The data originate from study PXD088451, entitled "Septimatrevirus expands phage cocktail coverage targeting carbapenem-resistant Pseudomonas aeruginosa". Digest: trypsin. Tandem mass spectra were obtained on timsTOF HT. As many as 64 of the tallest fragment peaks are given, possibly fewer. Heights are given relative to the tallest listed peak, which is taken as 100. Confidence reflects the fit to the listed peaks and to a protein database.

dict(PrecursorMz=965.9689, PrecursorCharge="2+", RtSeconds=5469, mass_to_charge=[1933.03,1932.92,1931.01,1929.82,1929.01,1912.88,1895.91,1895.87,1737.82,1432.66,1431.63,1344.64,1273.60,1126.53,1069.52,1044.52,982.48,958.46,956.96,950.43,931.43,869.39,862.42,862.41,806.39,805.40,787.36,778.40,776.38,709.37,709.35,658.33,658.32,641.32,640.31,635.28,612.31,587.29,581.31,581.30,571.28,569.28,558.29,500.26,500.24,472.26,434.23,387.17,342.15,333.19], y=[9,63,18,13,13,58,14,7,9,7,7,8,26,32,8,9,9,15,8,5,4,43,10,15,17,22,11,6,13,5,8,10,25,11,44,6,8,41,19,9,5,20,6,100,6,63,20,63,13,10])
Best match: (fo)-MINISAFGSIC(cam)QFTASR 0.90
Mods: formylation on the N-terminus and carbamidomethylation on C11
Matched intensity: 61%
From protein: Tail fiber protein (A0A6M4B9N9)
Residues: 1-17
Precursor neutral mass: 1929.923 Da
Order not fixed by the main ion series: M1-N3, A15-R17
Fragment annotation: b4 at 500.26, b3 at 387.17, a4 at 472.26, b6-H2O at 640.31, y7 at 869.39, b5 at 587.29, y10 at 1126.53, y11 at 1273.60, b6 at 658.32, b7 at 805.40, b5-H2O at 569.28, y4 at 434.23, y5 at 581.31, y3 at 333.19, b8 at 862.42, y8 at 982.48, b10-H2O at 1044.52, parent-H2O++ at 956.96, y9 at 1069.52, y12 at 1344.64, y6 at 709.37, b9-H2O at 931.43